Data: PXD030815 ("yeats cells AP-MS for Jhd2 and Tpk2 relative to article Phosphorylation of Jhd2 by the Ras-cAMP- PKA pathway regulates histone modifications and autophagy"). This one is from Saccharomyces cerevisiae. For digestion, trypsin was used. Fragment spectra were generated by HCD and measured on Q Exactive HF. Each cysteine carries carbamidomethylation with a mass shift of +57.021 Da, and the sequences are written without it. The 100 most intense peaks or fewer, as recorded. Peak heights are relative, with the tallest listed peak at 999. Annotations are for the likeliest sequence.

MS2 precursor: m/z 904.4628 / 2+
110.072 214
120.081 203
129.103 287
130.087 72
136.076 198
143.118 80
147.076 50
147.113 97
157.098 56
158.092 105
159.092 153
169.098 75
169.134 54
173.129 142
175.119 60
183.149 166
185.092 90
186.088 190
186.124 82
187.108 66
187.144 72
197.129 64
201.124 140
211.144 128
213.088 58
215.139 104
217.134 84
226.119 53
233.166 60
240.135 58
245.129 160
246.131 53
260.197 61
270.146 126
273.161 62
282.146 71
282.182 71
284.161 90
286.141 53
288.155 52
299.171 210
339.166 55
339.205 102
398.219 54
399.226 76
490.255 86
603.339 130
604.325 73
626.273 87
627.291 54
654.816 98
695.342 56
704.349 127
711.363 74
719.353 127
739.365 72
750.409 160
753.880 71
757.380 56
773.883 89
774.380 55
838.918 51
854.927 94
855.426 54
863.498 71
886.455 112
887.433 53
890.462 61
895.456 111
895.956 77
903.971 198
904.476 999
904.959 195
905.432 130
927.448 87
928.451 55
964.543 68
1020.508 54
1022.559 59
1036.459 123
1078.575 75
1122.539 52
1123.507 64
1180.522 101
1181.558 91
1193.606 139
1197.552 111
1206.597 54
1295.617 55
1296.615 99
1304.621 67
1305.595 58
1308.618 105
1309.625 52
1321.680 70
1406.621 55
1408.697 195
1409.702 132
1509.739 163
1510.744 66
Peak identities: imm. F (120.08); y1-18 (129.10); y1-17 (130.09); y1 (147.11); a2 (158.09); b2 (186.09); y2 (260.20); b3-17 (282.15); b3 (299.17); y4 (490.26); y5 (603.34); y6 (750.41); y15-17^2 (838.92); y7 (863.50); p-18^2 (895.46); p-18^2 M+1 (895.96); y8 (964.54); y9 (1078.58); y10 (1193.61); y11-17 (1304.62); y11 (1321.68); y12 (1408.70); y12 M+1 (1409.70); y13 (1509.74); y13 M+1 (1510.74)
Proposed peptide: NALTSQDNTLFLDDLK, fairly confident
Chemical formula: C78H126N20O29; Theoretical neutral mass: 1806.9000 Da; Bond coverage: 13 of 15; Organism: Saccharomyces cerevisiae; Measured neutral mass: 1806.911 Da; Peptide ends: one end was not made by the enzyme